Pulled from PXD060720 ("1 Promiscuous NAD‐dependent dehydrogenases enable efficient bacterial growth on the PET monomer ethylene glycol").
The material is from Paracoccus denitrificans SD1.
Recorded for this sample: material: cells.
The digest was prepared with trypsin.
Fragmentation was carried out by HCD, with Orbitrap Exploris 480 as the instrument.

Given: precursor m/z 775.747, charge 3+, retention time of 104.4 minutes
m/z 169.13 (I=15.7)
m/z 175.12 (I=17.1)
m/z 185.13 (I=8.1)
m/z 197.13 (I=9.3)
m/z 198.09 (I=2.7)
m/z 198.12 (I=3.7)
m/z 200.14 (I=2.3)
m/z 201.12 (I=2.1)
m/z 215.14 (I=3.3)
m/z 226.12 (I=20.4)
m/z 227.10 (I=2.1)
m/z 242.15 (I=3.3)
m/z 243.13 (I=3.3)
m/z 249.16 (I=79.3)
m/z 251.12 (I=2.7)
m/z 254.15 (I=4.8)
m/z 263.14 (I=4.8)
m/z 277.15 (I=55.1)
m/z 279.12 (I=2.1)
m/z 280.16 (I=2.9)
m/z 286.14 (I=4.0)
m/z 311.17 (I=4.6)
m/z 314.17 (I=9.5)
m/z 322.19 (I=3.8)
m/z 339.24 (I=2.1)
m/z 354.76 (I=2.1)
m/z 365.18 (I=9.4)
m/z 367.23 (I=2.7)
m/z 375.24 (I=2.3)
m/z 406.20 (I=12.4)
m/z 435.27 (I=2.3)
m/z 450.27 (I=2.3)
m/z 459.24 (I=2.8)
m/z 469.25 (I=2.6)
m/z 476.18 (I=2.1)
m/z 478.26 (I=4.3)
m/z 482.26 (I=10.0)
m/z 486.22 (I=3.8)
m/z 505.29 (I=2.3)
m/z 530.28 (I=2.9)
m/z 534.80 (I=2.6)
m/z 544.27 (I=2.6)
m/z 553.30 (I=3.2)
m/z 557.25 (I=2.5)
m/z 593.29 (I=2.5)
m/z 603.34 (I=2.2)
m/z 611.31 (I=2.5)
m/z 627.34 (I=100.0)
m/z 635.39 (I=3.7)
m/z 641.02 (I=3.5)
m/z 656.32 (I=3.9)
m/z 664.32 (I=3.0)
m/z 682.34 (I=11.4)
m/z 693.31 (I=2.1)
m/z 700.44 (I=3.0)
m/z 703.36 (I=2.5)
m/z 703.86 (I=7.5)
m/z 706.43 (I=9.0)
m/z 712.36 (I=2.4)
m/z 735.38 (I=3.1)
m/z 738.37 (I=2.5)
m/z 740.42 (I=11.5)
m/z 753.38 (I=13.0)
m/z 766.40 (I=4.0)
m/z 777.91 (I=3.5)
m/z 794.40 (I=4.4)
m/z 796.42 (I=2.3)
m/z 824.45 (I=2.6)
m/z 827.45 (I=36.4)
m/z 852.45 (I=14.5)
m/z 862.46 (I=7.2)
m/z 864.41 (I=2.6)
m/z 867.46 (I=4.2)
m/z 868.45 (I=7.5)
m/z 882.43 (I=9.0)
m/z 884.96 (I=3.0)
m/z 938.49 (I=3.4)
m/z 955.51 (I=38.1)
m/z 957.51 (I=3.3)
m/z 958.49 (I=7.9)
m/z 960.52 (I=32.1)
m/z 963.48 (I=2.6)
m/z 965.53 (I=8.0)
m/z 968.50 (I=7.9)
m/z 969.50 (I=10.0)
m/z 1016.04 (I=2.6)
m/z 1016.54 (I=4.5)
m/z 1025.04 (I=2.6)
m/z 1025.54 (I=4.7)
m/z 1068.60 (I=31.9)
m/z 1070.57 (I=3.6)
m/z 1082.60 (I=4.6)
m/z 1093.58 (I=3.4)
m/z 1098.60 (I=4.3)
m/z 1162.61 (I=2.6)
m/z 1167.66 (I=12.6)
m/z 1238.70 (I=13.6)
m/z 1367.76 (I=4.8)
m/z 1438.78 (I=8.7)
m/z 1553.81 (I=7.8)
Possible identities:
1) YLEPVGLDAEAVIQSIPAHFR [99%]
Chemical formula: C107H165N27O31
Calculated monoisotopic mass: 2324.2165 Da
Backbone bonds with an ion: 17 of 20
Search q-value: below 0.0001
Source protein: Putative spermidine/putrescine transport system substrate-binding protein (Pden_4873, A1BBN9)
Position in protein: 113-133
Protein's organism: Paracoccus denitrificans
Measured neutral mass: 2324.219 Da
Stretches of unproven order: Y1-L2, P4-V5, G6-L7
Fragment annotation:
y1: 175.12
y2: 322.19
y3: 459.24
y4: 530.28
y5: 627.34
y5++: 314.17
y6: 740.42
y7: 827.45
y8: 955.51
y8++: 478.26
y9: 1068.60
y9++: 534.80
y10: 1167.66
y11: 1238.70
y12: 1367.76
y13: 1438.78
y14: 1553.81
y16++: 862.46
y18++: 960.52
y19++: 1025.04
b2: 277.15
b3: 406.20
b9: 958.49
y8-NH3: 938.49
y8-H2O++: 469.25
y19-H2O++: 1016.04
a2: 249.16
int PV-CO: 169.13
int PV: 197.13
int SI: 201.12
int LE-CO: 215.14
int EP: 227.10
int IQ: 242.15
int LE: 243.13
int PVG: 254.15
int GLD: 286.14
int PVGL: 367.23
int PVGLD: 482.26
int PVGLDA: 553.30
y19-H2O++ 13C: 1016.54
y19++ 13C: 1025.54